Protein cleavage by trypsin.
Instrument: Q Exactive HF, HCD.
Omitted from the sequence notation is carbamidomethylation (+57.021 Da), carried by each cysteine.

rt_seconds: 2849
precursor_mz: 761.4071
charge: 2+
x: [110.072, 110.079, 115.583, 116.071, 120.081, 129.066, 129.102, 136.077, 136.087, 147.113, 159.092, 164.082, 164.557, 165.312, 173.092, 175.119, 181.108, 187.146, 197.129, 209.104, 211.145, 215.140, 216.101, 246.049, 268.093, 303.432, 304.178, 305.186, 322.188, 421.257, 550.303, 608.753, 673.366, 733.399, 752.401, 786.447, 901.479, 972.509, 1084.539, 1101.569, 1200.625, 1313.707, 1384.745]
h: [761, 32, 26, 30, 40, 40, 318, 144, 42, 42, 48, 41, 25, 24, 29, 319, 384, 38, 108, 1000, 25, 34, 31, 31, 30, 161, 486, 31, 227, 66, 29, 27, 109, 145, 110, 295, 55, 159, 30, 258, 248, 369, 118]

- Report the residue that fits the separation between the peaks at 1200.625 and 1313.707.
  Spacing 113.082 -> leucine or isoleucine (L/I), residue mass 113.084.

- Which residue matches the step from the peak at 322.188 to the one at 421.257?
  Peak-to-peak difference 99.069; matches valine (V), residue mass 99.068.

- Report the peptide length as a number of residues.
  A total of 14 residues.

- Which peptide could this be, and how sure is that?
  HALVEADIGIQAER (very high)

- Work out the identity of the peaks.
  * 110.07 = imm(H)
* 175.12 = y(1)
* 181.11 = a(2)
* 209.10 = b(2)
* 304.18 = b(3)-H2O
* 322.19 = b(3)
* 421.26 = b(4)
* 550.30 = b(5)
* 673.37 = y(6)
* 752.40 = parent-H2O^2
* 786.45 = y(7)
* 901.48 = y(8)
* 972.51 = y(9)
* 1084.54 = y(10)-NH3
* 1200.63 = y(11)
* 1313.71 = y(12)
* 1384.75 = y(13)

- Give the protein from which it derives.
  Spectrin beta chain (SPTBN1, A0ABI7VQT8), residues 570 to 583.